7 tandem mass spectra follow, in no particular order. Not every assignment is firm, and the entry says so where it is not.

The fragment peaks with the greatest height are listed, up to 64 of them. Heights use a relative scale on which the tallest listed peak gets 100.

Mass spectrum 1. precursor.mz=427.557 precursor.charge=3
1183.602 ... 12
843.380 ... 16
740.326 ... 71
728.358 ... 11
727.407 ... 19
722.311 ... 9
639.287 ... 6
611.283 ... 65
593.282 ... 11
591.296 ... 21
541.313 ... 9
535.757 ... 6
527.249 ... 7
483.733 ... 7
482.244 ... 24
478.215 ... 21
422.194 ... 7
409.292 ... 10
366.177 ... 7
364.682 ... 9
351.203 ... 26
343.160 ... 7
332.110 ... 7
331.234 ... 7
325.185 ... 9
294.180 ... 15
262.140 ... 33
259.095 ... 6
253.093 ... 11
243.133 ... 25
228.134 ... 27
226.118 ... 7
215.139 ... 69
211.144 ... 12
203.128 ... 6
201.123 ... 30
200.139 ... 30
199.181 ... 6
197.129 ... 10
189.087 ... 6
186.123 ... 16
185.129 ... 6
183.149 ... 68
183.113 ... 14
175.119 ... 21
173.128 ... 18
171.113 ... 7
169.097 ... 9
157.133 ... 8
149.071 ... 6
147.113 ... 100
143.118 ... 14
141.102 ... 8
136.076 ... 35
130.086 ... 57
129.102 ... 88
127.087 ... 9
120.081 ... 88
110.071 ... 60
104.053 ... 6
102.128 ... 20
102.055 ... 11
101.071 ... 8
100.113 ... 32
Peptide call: PLNIDHLSEDK, fairly confident, 90%
Bonds covered: 9 of 10; Measured neutral mass: 1279.649 Da
Peak annotations:
1183.602 ... 12 = y10
843.380 ... 16 = y7
740.326 ... 71 = unassigned
728.358 ... 11 = y6
727.407 ... 19 = unassigned
722.311 ... 9 = unassigned
639.287 ... 6 = unassigned
611.283 ... 65 = unassigned
593.282 ... 11 = unassigned
591.296 ... 21 = y5
541.313 ... 9 = unassigned
535.757 ... 6 = y9 2+
527.249 ... 7 = y9-NH3 2+
483.733 ... 7 = unassigned
482.244 ... 24 = unassigned
478.215 ... 21 = y4
422.194 ... 7 = y7 2+
409.292 ... 10 = unassigned
366.177 ... 7 = int. IDH
364.682 ... 9 = y6 2+
351.203 ... 26 = unassigned
343.160 ... 7 = int. NID
332.110 ... 7 = int. SED
331.234 ... 7 = unassigned
325.185 ... 9 = b3
294.180 ... 15 = unassigned
262.140 ... 33 = y2
259.095 ... 6 = unassigned
253.093 ... 11 = unassigned
243.133 ... 25 = unassigned
228.134 ... 27 = unassigned
226.118 ... 7 = unassigned
215.139 ... 69 = unassigned
211.144 ... 12 = b2
203.128 ... 6 = unassigned
201.123 ... 30 = unassigned
200.139 ... 30 = unassigned
199.181 ... 6 = unassigned
197.129 ... 10 = unassigned
189.087 ... 6 = unassigned
186.123 ... 16 = unassigned
185.129 ... 6 = unassigned
183.149 ... 68 = a2
183.113 ... 14 = unassigned
175.119 ... 21 = unassigned
173.128 ... 18 = unassigned
171.113 ... 7 = unassigned
169.097 ... 9 = unassigned
157.133 ... 8 = unassigned
149.071 ... 6 = unassigned
147.113 ... 100 = y1
143.118 ... 14 = unassigned
141.102 ... 8 = unassigned
136.076 ... 35 = unassigned
130.086 ... 57 = y1-NH3
129.102 ... 88 = y1-H2O
127.087 ... 9 = unassigned
120.081 ... 88 = unassigned
110.071 ... 60 = imm H
104.053 ... 6 = unassigned
102.128 ... 20 = unassigned
102.055 ... 11 = imm E
101.071 ... 8 = unassigned
100.113 ... 32 = unassigned

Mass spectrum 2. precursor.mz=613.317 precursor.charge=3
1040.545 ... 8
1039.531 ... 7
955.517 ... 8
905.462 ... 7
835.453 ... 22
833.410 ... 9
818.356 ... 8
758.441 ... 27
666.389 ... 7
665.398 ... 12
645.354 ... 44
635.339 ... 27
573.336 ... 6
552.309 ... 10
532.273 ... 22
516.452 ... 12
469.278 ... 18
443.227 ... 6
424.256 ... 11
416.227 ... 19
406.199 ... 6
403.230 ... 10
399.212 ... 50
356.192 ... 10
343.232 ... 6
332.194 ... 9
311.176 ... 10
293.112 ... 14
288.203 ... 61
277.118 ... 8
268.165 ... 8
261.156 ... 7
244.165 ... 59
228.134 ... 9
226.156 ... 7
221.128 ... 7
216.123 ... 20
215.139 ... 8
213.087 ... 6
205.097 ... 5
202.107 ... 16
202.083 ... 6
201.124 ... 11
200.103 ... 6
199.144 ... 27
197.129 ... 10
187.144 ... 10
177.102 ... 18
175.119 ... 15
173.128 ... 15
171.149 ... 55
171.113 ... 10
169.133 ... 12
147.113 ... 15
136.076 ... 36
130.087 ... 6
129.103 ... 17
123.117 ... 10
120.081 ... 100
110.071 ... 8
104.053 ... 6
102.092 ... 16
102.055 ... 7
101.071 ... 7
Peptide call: VVETFEINM(+15.99)LLEDLR isolated at M+1, fairly confident, 85%; else VVETFEIN(+0.98)M(+15.99)LLEDLR, doubtful, 15%
Bonds covered: 7 of 14; Measured neutral mass: 1836.929 Da (M+1 peak)
Peak annotations, assuming the first:
1040.545 ... 8 = unassigned
1039.531 ... 7 = unassigned
955.517 ... 8 = y8-CH4SO
905.462 ... 7 = unassigned
835.453 ... 22 = unassigned
833.410 ... 9 = unassigned
818.356 ... 8 = unassigned
758.441 ... 27 = y6
666.389 ... 7 = unassigned
665.398 ... 12 = unassigned
645.354 ... 44 = y5
635.339 ... 27 = unassigned
573.336 ... 6 = unassigned
552.309 ... 10 = unassigned
532.273 ... 22 = y4
516.452 ... 12 = unassigned
469.278 ... 18 = unassigned
443.227 ... 6 = unassigned
424.256 ... 11 = unassigned
416.227 ... 19 = unassigned
406.199 ... 6 = unassigned
403.230 ... 10 = y3
399.212 ... 50 = unassigned
356.192 ... 10 = unassigned
343.232 ... 6 = unassigned
332.194 ... 9 = unassigned
311.176 ... 10 = unassigned
293.112 ... 14 = unassigned
288.203 ... 61 = y2
277.118 ... 8 = unassigned
268.165 ... 8 = unassigned
261.156 ... 7 = unassigned
244.165 ... 59 = unassigned
228.134 ... 9 = unassigned
226.156 ... 7 = unassigned
221.128 ... 7 = unassigned
216.123 ... 20 = unassigned
215.139 ... 8 = unassigned
213.087 ... 6 = unassigned
205.097 ... 5 = unassigned
202.107 ... 16 = unassigned
202.083 ... 6 = unassigned
201.124 ... 11 = unassigned
200.103 ... 6 = unassigned
199.144 ... 27 = b2
197.129 ... 10 = unassigned
187.144 ... 10 = unassigned
177.102 ... 18 = unassigned
175.119 ... 15 = y1
173.128 ... 15 = unassigned
171.149 ... 55 = a2
171.113 ... 10 = unassigned
169.133 ... 12 = unassigned
147.113 ... 15 = unassigned
136.076 ... 36 = unassigned
130.087 ... 6 = unassigned
129.103 ... 17 = unassigned
123.117 ... 10 = unassigned
120.081 ... 100 = imm F
110.071 ... 8 = unassigned
104.053 ... 6 = imm M
102.092 ... 16 = unassigned
102.055 ... 7 = imm E
101.071 ... 7 = unassigned

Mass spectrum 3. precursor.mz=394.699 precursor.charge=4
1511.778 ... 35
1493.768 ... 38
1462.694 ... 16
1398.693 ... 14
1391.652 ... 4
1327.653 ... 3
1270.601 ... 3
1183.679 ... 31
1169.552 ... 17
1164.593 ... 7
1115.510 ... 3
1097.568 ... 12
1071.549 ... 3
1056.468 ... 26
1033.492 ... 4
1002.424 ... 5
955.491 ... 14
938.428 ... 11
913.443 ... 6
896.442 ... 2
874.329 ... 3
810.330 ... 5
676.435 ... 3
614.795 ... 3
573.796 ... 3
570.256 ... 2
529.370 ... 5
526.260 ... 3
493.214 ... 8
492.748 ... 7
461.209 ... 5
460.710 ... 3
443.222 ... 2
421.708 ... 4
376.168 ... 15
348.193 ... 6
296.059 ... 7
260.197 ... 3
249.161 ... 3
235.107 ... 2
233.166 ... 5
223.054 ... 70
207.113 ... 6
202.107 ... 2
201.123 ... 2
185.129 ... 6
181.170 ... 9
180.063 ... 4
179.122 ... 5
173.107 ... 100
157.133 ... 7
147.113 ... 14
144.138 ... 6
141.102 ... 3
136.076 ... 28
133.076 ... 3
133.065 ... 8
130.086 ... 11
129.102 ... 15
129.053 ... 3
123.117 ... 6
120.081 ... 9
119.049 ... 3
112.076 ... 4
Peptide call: IAYLLGLNSADM(+15.99)LK with a calcium ion in place of two protons (+37.947 Da); the site is not settled, fairly confident, 90%
Measured neutral mass: 1574.767 Da
Peak annotations:
1511.778 ... 35 = unassigned
1493.768 ... 38 = unassigned
1462.694 ... 16 = y13
1398.693 ... 14 = y13-CH4SO
1391.652 ... 4 = y12
1327.653 ... 3 = y12-CH4SO
1270.601 ... 3 = unassigned
1183.679 ... 31 = unassigned
1169.552 ... 17 = b11
1164.593 ... 7 = y11-CH4SO
1115.510 ... 3 = y10
1097.568 ... 12 = unassigned
1071.549 ... 3 = unassigned
1056.468 ... 26 = unassigned
1033.492 ... 4 = unassigned
1002.424 ... 5 = y9
955.491 ... 14 = unassigned
938.428 ... 11 = y9-CH4SO
913.443 ... 6 = unassigned
896.442 ... 2 = unassigned
874.329 ... 3 = unassigned
810.330 ... 5 = unassigned
676.435 ... 3 = unassigned
614.795 ... 3 = y11 2+
573.796 ... 3 = unassigned
570.256 ... 2 = unassigned
529.370 ... 5 = unassigned
526.260 ... 3 = unassigned
493.214 ... 8 = unassigned
492.748 ... 7 = unassigned
461.209 ... 5 = unassigned
460.710 ... 3 = unassigned
443.222 ... 2 = unassigned
421.708 ... 4 = unassigned
376.168 ... 15 = unassigned
348.193 ... 6 = b3
296.059 ... 7 = unassigned
260.197 ... 3 = y2
249.161 ... 3 = unassigned
235.107 ... 2 = unassigned
233.166 ... 5 = unassigned
223.054 ... 70 = unassigned
207.113 ... 6 = unassigned
202.107 ... 2 = unassigned
201.123 ... 2 = unassigned
185.129 ... 6 = b2
181.170 ... 9 = unassigned
180.063 ... 4 = unassigned
179.122 ... 5 = unassigned
173.107 ... 100 = unassigned
157.133 ... 7 = a2
147.113 ... 14 = y1
144.138 ... 6 = unassigned
141.102 ... 3 = unassigned
136.076 ... 28 = imm Y
133.076 ... 3 = unassigned
133.065 ... 8 = unassigned
130.086 ... 11 = y1-NH3
129.102 ... 15 = y1-H2O
129.053 ... 3 = unassigned
123.117 ... 6 = unassigned
120.081 ... 9 = unassigned
119.049 ... 3 = unassigned
112.076 ... 4 = unassigned

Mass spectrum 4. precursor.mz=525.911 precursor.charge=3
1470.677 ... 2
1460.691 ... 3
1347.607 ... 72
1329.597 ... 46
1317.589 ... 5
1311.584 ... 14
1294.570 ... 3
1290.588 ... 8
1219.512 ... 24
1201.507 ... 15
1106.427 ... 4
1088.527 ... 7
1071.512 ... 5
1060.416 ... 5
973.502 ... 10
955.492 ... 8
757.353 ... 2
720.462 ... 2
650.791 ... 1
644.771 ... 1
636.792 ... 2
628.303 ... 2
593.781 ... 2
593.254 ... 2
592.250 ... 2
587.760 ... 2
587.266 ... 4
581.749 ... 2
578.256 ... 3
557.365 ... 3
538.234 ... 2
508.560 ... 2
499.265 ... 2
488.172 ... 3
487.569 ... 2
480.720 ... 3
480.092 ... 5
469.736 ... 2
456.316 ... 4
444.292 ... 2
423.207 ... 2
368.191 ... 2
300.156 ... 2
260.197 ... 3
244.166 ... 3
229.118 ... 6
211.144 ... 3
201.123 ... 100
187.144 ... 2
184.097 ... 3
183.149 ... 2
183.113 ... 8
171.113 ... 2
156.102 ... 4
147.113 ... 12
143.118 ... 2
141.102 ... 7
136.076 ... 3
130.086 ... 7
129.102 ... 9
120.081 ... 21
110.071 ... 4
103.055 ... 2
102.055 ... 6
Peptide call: DLGSDDSQFLSLLK plus a calcium ion in place of two protons (+37.947 Da), site not determined, fairly confident, 90%
Measured neutral mass: 1574.711 Da
Peak annotations:
1470.677 ... 2 = unassigned
1460.691 ... 3 = y13
1347.607 ... 72 = y12
1329.597 ... 46 = y12-H2O
1317.589 ... 5 = unassigned
1311.584 ... 14 = unassigned
1294.570 ... 3 = unassigned
1290.588 ... 8 = y11
1219.512 ... 24 = unassigned
1201.507 ... 15 = unassigned
1106.427 ... 4 = unassigned
1088.527 ... 7 = y9
1071.512 ... 5 = unassigned
1060.416 ... 5 = unassigned
973.502 ... 10 = unassigned
955.492 ... 8 = unassigned
757.353 ... 2 = unassigned
720.462 ... 2 = y6
650.791 ... 1 = unassigned
644.771 ... 1 = unassigned
636.792 ... 2 = y11-H2O 2+
628.303 ... 2 = unassigned
593.781 ... 2 = unassigned
593.254 ... 2 = unassigned
592.250 ... 2 = unassigned
587.760 ... 2 = unassigned
587.266 ... 4 = unassigned
581.749 ... 2 = unassigned
578.256 ... 3 = unassigned
557.365 ... 3 = unassigned
538.234 ... 2 = unassigned
508.560 ... 2 = unassigned
499.265 ... 2 = unassigned
488.172 ... 3 = unassigned
487.569 ... 2 = y13 3+
480.720 ... 3 = unassigned
480.092 ... 5 = unassigned
469.736 ... 2 = unassigned
456.316 ... 4 = unassigned
444.292 ... 2 = unassigned
423.207 ... 2 = unassigned
368.191 ... 2 = unassigned
300.156 ... 2 = unassigned
260.197 ... 3 = y2
244.166 ... 3 = unassigned
229.118 ... 6 = b2
211.144 ... 3 = unassigned
201.123 ... 100 = a2
187.144 ... 2 = y3 2+
184.097 ... 3 = unassigned
183.149 ... 2 = unassigned
183.113 ... 8 = unassigned
171.113 ... 2 = int. LG
156.102 ... 4 = unassigned
147.113 ... 12 = y1
143.118 ... 2 = int. LG-CO
141.102 ... 7 = unassigned
136.076 ... 3 = unassigned
130.086 ... 7 = y1-NH3
129.102 ... 9 = y1-H2O
120.081 ... 21 = imm F
110.071 ... 4 = unassigned
103.055 ... 2 = unassigned
102.055 ... 6 = unassigned

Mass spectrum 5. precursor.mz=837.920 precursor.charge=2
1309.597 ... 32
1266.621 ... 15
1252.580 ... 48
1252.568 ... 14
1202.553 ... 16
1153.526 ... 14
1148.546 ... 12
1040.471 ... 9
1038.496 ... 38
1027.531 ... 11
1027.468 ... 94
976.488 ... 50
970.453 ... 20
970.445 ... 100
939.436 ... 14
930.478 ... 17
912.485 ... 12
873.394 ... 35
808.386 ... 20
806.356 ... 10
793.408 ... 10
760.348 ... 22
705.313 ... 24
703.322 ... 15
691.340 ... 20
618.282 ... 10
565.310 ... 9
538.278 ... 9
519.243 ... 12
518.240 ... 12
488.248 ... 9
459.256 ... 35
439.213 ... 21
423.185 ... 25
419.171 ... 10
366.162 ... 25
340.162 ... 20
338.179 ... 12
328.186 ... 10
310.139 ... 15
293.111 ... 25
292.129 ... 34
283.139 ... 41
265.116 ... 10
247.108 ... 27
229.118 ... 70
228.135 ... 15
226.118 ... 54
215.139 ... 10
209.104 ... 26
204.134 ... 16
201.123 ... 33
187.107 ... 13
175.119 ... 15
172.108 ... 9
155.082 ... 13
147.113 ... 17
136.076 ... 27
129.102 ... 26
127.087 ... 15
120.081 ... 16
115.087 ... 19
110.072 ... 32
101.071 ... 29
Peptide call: LDVSETNTHVGLVQY, leaning, 75%
Measured neutral mass: 1673.825 Da
Peak annotations:
1309.597 ... 32 = unassigned
1266.621 ... 15 = b12
1252.580 ... 48 = unassigned
1252.568 ... 14 = unassigned
1202.553 ... 16 = unassigned
1153.526 ... 14 = unassigned
1148.546 ... 12 = unassigned
1040.471 ... 9 = unassigned
1038.496 ... 38 = unassigned
1027.531 ... 11 = unassigned
1027.468 ... 94 = unassigned
976.488 ... 50 = unassigned
970.453 ... 20 = unassigned
970.445 ... 100 = unassigned
939.436 ... 14 = unassigned
930.478 ... 17 = unassigned
912.485 ... 12 = unassigned
873.394 ... 35 = unassigned
808.386 ... 20 = unassigned
806.356 ... 10 = unassigned
793.408 ... 10 = unassigned
760.348 ... 22 = unassigned
705.313 ... 24 = unassigned
703.322 ... 15 = unassigned
691.340 ... 20 = unassigned
618.282 ... 10 = unassigned
565.310 ... 9 = unassigned
538.278 ... 9 = unassigned
519.243 ... 12 = unassigned
518.240 ... 12 = unassigned
488.248 ... 9 = unassigned
459.256 ... 35 = unassigned
439.213 ... 21 = unassigned
423.185 ... 25 = unassigned
419.171 ... 10 = unassigned
366.162 ... 25 = unassigned
340.162 ... 20 = unassigned
338.179 ... 12 = unassigned
328.186 ... 10 = b3
310.139 ... 15 = y2
293.111 ... 25 = y2-NH3
292.129 ... 34 = y2-H2O
283.139 ... 41 = unassigned
265.116 ... 10 = unassigned
247.108 ... 27 = unassigned
229.118 ... 70 = b2
228.135 ... 15 = unassigned
226.118 ... 54 = unassigned
215.139 ... 10 = unassigned
209.104 ... 26 = unassigned
204.134 ... 16 = unassigned
201.123 ... 33 = a2
187.107 ... 13 = unassigned
175.119 ... 15 = unassigned
172.108 ... 9 = unassigned
155.082 ... 13 = unassigned
147.113 ... 17 = unassigned
136.076 ... 27 = imm Y
129.102 ... 26 = unassigned
127.087 ... 15 = unassigned
120.081 ... 16 = unassigned
115.087 ... 19 = unassigned
110.072 ... 32 = imm H
101.071 ... 29 = imm Q

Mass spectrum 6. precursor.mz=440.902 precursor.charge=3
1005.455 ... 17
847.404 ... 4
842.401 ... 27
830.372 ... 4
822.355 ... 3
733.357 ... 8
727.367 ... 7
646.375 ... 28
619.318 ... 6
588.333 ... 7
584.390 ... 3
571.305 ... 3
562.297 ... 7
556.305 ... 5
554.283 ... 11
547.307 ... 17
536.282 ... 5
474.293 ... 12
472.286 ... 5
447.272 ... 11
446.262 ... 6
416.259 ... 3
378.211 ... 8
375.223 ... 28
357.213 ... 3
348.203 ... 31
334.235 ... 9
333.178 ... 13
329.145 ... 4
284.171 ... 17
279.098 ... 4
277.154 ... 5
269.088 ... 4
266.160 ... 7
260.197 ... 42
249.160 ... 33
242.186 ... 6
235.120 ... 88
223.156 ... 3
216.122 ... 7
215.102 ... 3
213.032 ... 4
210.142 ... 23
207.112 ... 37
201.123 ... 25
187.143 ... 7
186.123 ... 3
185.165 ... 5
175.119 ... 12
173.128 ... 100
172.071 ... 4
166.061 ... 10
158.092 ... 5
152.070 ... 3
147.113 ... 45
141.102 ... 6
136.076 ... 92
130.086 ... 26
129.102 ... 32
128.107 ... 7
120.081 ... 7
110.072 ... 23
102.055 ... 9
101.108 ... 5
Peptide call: PHIVDGNNVDLK, confident, 99%
Bonds covered: 10 of 11; Measured neutral mass: 1319.684 Da
Peak annotations:
1005.455 ... 17 = unassigned
847.404 ... 4 = b8
842.401 ... 27 = unassigned
830.372 ... 4 = b8-NH3
822.355 ... 3 = unassigned
733.357 ... 8 = b7
727.367 ... 7 = unassigned
646.375 ... 28 = unassigned
619.318 ... 6 = b6
588.333 ... 7 = y5
584.390 ... 3 = unassigned
571.305 ... 3 = y5-NH3
562.297 ... 7 = b5
556.305 ... 5 = unassigned
554.283 ... 11 = unassigned
547.307 ... 17 = unassigned
536.282 ... 5 = unassigned
474.293 ... 12 = y4
472.286 ... 5 = unassigned
447.272 ... 11 = b4
446.262 ... 6 = unassigned
416.259 ... 3 = unassigned
378.211 ... 8 = unassigned
375.223 ... 28 = y3
357.213 ... 3 = y3-H2O
348.203 ... 31 = b3
334.235 ... 9 = unassigned
333.178 ... 13 = unassigned
329.145 ... 4 = int. NVD
284.171 ... 17 = unassigned
279.098 ... 4 = unassigned
277.154 ... 5 = unassigned
269.088 ... 4 = unassigned
266.160 ... 7 = unassigned
260.197 ... 42 = y2
249.160 ... 33 = unassigned
242.186 ... 6 = y2-H2O
235.120 ... 88 = b2
223.156 ... 3 = unassigned
216.122 ... 7 = unassigned
215.102 ... 3 = unassigned
213.032 ... 4 = unassigned
210.142 ... 23 = unassigned
207.112 ... 37 = unassigned
201.123 ... 25 = unassigned
187.143 ... 7 = unassigned
186.123 ... 3 = unassigned
185.165 ... 5 = unassigned
175.119 ... 12 = unassigned
173.128 ... 100 = unassigned
172.071 ... 4 = unassigned
166.061 ... 10 = unassigned
158.092 ... 5 = unassigned
152.070 ... 3 = unassigned
147.113 ... 45 = y1
141.102 ... 6 = unassigned
136.076 ... 92 = unassigned
130.086 ... 26 = y1-NH3
129.102 ... 32 = y1-H2O
128.107 ... 7 = unassigned
120.081 ... 7 = unassigned
110.072 ... 23 = imm H
102.055 ... 9 = unassigned
101.108 ... 5 = imm K

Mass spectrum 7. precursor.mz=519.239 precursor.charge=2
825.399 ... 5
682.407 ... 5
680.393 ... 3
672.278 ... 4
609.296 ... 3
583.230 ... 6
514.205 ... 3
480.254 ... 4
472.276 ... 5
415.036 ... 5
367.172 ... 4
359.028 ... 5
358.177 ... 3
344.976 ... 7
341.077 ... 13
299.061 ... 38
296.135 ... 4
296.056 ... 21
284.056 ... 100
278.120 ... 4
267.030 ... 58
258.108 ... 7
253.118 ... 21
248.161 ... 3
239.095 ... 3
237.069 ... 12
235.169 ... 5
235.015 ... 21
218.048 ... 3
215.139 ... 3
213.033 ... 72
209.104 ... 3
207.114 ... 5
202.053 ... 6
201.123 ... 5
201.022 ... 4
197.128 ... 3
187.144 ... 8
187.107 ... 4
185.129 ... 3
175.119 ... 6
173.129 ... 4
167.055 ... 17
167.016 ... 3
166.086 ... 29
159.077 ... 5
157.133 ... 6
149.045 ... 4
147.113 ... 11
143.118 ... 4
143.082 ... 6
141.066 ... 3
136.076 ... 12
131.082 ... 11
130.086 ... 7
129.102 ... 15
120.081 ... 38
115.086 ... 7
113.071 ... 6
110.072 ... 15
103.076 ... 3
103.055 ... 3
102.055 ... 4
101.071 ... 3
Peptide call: unknown
Measured neutral mass: 1036.463 Da

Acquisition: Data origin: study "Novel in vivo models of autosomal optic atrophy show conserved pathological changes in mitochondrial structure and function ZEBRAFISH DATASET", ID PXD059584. The origin of the sample is Danio rerio. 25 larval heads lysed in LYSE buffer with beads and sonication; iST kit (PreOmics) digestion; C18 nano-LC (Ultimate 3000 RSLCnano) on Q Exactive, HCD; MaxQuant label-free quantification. The proteins had been digested by trypsin. Spectrometer: Q Exactive. The peak lists were processed by MaxQuant, which moves fragments of known charge to their 1+ m/z.